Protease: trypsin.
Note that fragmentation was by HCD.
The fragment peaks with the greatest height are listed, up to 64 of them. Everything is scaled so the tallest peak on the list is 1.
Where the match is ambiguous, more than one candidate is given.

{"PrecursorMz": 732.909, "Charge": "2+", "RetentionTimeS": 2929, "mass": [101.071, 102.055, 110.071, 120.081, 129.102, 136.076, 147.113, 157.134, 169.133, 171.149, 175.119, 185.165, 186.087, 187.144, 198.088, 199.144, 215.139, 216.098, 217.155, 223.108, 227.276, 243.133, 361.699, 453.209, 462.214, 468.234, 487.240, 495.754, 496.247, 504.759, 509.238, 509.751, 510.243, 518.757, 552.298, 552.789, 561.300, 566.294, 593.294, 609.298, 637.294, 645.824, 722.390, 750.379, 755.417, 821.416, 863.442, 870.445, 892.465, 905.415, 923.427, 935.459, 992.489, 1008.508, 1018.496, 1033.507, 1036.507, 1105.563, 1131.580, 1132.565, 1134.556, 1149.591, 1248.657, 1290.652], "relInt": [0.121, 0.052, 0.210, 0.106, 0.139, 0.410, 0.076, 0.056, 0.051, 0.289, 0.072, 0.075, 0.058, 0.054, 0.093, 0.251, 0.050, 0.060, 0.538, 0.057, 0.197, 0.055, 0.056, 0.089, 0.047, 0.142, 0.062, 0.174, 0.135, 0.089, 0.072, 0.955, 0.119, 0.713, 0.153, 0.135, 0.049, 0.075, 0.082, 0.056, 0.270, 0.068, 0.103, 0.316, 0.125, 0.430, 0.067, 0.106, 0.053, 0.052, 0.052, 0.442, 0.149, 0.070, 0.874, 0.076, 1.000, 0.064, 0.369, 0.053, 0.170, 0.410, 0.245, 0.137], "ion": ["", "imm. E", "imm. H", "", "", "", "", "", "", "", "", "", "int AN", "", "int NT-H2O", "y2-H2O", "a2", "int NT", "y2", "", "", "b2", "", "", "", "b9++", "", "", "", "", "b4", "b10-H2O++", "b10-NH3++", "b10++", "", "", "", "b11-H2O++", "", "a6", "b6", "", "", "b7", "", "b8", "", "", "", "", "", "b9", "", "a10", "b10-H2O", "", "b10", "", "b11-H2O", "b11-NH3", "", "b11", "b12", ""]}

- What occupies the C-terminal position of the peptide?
  Valine (V)

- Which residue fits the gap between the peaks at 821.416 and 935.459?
  Gap of 114.043 observed, consistent with residue mass 114.043 for asparagine (N).

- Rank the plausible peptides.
  LEEHGALANTIVVV - confident, 99%

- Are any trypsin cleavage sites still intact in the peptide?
  Zero missed sites.